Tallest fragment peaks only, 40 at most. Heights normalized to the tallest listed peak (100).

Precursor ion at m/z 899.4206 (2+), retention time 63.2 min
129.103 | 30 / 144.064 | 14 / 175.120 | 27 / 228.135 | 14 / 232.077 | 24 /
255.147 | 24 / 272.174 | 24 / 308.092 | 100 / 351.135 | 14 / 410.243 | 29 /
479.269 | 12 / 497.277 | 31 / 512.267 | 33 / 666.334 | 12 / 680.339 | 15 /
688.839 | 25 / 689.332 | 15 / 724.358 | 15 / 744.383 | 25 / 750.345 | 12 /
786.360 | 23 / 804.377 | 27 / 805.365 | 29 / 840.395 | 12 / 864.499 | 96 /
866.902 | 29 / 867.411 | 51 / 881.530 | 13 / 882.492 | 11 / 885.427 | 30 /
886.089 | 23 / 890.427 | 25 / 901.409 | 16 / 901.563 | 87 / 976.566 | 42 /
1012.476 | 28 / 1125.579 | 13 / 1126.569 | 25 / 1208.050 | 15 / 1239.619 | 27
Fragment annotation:
351.135  y3 +C[Carbamidomethyl]AT
786.360  y7
885.427  y8 +V
750.345  b7
1012.476  b9 +YV
1125.579  b10 +I
1239.619  b11 +N
688.839  b12^2 +H
724.358  b13^2 +A
804.377  b14^2 +C[Carbamidomethyl]
867.411  y8-H2O
890.427  p-H2O^2
ID: LDGTPEHYVINHAC[Carbamidomethyl]AT (0.99)
Modified residues: carbamidomethylation on C14
Molecular formula: C77H116N22O26S
Calculated mass: 1796.8152 Da
Bonds covered: 8 of 15
Neutral mass: 1796.827 Da

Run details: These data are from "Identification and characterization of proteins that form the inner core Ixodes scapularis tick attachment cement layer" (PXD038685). Species in the dataset: Ixodes scapularis and Oryctolagus cuniculus. Digested with trypsin. The instrument was Q Exactive HF.